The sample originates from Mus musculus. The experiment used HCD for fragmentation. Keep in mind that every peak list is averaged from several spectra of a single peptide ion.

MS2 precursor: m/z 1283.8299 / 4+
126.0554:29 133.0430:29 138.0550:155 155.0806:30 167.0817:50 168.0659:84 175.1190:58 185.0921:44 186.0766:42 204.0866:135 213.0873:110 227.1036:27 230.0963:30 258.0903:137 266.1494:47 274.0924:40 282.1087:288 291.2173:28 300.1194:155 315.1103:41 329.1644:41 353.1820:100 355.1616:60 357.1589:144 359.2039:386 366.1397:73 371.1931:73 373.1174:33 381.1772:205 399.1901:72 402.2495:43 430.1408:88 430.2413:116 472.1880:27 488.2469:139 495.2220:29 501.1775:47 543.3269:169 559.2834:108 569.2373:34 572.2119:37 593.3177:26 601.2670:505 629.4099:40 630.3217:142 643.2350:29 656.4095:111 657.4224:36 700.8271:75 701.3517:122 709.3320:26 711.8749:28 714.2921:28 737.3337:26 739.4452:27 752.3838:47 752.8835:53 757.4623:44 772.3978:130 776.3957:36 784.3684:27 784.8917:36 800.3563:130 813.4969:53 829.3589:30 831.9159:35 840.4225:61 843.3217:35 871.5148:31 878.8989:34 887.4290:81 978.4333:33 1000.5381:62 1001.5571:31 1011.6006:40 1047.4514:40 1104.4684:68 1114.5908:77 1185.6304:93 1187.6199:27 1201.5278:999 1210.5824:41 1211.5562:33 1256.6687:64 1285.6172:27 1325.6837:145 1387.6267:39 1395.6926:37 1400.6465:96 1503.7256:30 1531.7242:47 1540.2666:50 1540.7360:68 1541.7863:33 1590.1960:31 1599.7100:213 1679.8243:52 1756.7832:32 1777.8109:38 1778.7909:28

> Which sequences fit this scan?
(itraq4)-EGVILTNENAAS(ph)PEQPGDEDAK(itraq4)QTAQDPC(cam)VPDSVPGC(cam)DAAAAEPSR
Confidence: very high
Close rivals: none

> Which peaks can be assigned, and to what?
ion	m/z
imm C(cam)	133.0430
internal PG	155.0806
internal PS-H2O	167.0817
y1	175.1190
internal PS	185.0921
internal DP	213.0873
internal PE	227.1036
internal PC(cam)-CO	230.0963
internal PC(cam)	258.0903
internal PDS-H2O	282.1087
internal PDS	300.1194
internal PGC(cam)	315.1103
internal PEQ	355.1616
internal PC(cam)V	357.1589
y3	359.2039
internal DPC(cam)	373.1174
internal VPDS	399.1901
a3	402.2495
internal PGC(cam)D	430.1408
b3	430.2413
internal DPC(cam)V	472.1880
y4	488.2469
internal QDPC(cam)	501.1775
b4	543.3269
y5	559.2834
internal PC(cam)VPD	569.2373
internal PGC(cam)DAA	572.2119
y12^2+	601.2670
y6	630.3217
b5	656.4095
b5 isotope	657.4224
y7	701.3517
b6-H2O	739.4452
b6	757.4623
y8	772.3978
y16^2+	800.3563
y9	887.4290
y19^2+	978.4333
b8	1000.5381
b8 isotope	1001.5571
y10	1047.4514
y11	1104.4684
b9	1114.5908
b10	1185.6304
y12	1201.5278
b11	1256.6687
b12-H3PO4	1325.6837
y14	1387.6267
b26^2+	1531.7242
y16	1599.7100
b15-H3PO4	1679.8243
b15	1777.8109
b15 isotope	1778.7909